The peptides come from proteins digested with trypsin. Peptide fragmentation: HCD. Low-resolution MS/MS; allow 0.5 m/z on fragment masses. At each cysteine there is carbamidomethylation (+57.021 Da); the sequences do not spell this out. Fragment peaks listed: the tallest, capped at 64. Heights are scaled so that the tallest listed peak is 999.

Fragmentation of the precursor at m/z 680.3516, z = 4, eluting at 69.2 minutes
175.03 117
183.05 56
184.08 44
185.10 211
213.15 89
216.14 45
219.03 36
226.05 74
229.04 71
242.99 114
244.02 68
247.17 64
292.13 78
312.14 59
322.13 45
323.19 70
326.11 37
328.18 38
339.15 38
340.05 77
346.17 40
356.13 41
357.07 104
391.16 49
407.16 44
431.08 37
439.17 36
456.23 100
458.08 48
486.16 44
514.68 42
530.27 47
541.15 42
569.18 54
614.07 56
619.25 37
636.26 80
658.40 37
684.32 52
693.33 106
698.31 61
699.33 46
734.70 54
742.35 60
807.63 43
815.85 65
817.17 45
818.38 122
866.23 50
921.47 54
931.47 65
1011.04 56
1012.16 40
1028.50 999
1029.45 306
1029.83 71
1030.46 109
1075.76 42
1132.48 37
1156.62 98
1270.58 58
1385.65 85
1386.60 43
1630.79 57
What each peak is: y1 at 175.03, a2 at 185.10, b2 at 213.15, y2 at 312.14, b3 at 326.11, y4 at 530.27, b5 at 569.18, y10^2 at 636.26, y5 at 658.40, y11^2 at 693.33, b6 at 698.31, y12^2 at 742.35, y13^2 at 815.85, y6 at 818.38, y7 at 931.47, y16^2 at 1011.04, y8 at 1028.50, y8+i at 1029.45, y17^2 at 1075.76, y18^2 at 1132.48, y9 at 1156.62, y10 at 1270.58, y13 at 1630.79
Assignment: LVLENEYQVFVNNKPICQFAHR (prob. 0.99)
Modifications: only the fixed ones
Precursor mass error: +0.9 ppm
Matched intensity: 55%
Precursor neutral mass: 2717.377 Da
Specificity: one end was not made by the enzyme